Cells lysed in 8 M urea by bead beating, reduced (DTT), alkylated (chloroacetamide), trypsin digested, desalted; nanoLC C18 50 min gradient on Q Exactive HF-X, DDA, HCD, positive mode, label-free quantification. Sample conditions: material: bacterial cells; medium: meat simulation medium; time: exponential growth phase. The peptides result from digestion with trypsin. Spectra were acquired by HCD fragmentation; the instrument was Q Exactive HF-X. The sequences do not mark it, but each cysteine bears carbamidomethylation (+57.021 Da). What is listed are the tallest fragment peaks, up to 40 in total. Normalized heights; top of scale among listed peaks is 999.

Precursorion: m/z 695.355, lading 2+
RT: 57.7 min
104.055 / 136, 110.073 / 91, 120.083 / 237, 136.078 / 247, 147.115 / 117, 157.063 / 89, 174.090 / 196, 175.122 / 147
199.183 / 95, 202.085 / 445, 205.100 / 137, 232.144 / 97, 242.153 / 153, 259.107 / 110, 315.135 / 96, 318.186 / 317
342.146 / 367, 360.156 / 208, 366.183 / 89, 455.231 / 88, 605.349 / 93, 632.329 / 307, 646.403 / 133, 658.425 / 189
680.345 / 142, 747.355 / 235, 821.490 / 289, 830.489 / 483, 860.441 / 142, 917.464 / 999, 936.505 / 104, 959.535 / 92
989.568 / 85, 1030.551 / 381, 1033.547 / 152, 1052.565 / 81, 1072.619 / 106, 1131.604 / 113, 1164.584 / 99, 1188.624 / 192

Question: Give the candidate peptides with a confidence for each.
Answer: NSGTIGLDFYFR, confident

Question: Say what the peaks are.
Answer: 120.083 immonium F | 136.078 immonium Y | 174.090 a2 | 175.122 y1 | 202.085 b2 | 259.107 b3 | 342.146 b4-H2O | 360.156 b4 | 455.231 b5-H2O | 632.329 y4 | 747.355 y5 | 860.441 y6 | 917.464 y7 | 1030.551 y8 | 1131.604 y9 | 1188.624 y10

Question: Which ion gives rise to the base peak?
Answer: The peak at m/z 917.464 is y7: the last 7 residues (GLDFYFR), charge 1+.

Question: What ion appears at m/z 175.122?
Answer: For m/z 175.122, the assignment is y1: the last residue (R), charge 1+.